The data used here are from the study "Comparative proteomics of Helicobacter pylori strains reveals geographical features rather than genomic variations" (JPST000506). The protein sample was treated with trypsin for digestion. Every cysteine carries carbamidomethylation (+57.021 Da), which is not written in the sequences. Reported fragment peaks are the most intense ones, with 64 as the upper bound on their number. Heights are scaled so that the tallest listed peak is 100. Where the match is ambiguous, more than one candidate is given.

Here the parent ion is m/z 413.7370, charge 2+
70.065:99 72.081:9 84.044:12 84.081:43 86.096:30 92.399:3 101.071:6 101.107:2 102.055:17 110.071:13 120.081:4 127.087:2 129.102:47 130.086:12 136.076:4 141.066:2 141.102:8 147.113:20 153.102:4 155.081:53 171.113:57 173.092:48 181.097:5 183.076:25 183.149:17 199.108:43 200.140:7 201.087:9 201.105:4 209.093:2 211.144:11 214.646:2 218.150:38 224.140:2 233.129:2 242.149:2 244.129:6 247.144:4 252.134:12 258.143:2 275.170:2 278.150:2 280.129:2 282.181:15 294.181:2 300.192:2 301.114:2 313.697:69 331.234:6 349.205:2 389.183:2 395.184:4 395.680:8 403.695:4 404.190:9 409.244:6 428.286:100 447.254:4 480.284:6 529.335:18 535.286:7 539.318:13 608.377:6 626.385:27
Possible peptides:
1. EAPTPIAK | 99%
PTMs: none; Molecular formula: C37H63N9O12; Intensity explained: 79%; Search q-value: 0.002; Order not fixed by the main ion series: E1-A2
Peak labels:
70.065,immonium P
84.044,immonium E-H2O
84.081,immonium K-NH3
86.096,immonium L/I
101.107,immonium K
102.055,a1
129.102,y1-H2O
130.086,y1-NH3
147.113,y1
171.113,internal PT-CO
173.092,a2
181.097,internal PT-H2O
183.076,b2-H2O
183.149,internal PI-CO
199.108,internal PT
200.140,y2-H2O
201.087,b2
211.144,internal PI
214.646,y4^2
218.150,y2
280.129,b3-H2O
282.181,internal PIA
313.697,y6^2
331.234,y3
409.244,internal PTPI
428.286,y4
480.284,internal PTPIA
529.335,y5
608.377,y6-H2O
626.385,y6